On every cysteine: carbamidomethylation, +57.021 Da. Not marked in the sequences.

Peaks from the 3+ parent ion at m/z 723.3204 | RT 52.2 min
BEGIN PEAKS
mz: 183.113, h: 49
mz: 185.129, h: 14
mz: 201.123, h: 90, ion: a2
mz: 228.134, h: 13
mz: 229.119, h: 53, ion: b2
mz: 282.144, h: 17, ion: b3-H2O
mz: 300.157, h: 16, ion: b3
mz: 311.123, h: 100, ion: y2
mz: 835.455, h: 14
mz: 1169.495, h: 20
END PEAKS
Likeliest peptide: EVAFESGVRHDADTDDLYE
Probability correct: 60%
Measured neutral mass: 2166.939 Da

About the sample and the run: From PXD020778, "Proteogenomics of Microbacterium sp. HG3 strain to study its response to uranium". Sample organism: Microbacterium sp. Sample details: strain: HG3. Proteolytic enzyme: trypsin. MS/MS acquired on Q Exactive HF.